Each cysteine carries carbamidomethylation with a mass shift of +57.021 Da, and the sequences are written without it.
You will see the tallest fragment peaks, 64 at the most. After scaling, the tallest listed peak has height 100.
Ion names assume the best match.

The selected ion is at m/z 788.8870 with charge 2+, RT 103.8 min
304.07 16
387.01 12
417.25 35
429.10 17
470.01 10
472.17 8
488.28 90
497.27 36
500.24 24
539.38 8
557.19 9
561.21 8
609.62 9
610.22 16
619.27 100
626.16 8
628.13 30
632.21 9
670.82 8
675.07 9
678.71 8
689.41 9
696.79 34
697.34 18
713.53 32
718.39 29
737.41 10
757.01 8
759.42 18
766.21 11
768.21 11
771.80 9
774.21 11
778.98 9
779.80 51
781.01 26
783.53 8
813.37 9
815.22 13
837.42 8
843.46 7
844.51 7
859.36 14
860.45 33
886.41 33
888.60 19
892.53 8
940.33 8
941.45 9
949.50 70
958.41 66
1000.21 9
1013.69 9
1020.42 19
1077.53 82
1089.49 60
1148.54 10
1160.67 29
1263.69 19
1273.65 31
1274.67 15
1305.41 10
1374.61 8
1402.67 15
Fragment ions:
  304.07 y_2+
  417.25 y_3+
  488.28 y_4+
  619.27 y_5+
  718.39 y_6+
  949.50 y_8+
  1020.42 y_9+
  1077.53 y_10+
  1148.54 y_11+
  1263.69 y_12+
  632.21 y_12++
  696.79 y_13++
  429.10 b_4+
  500.24 b_5+
  557.19 b_6+
  859.36 b_9+
  958.41 b_10+
  1089.49 b_11+
  1273.65 b_13+
  1402.67 b_14+
  610.22 b_7-H2O+
  940.33 b_10-H2O+
  472.17 a_5+
  1374.61 y_13-H2O+ or a_14+
  779.80 precursor-H2O++
  1274.67 b_13+ isotope
Candidates: {"IAEDAGACAVMALER": 0.99}
Mods: only the fixed ones | Molecular formula: C64H109N19O23S2 | Precursor error: +13.3 ppm | Share of listed intensity explained: 62% | Protein match: Pyridoxal 5'-phosphate synthase subunit PdxS (pdxS, S7TWT0) | Protein positions: 30-44

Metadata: Material from Desulfococcus multivorans DSM 2059 was analysed. Sample conditions: strain: 1be1 (DSM 2059); material: cells; extract: whole-cell lysate, tryptic digest (soluble proteins, shotgun). The protease used was trypsin. Instrument used: Bruker Daltonics amaZon series. The fragment scans are low resolution (about ±0.5 m/z).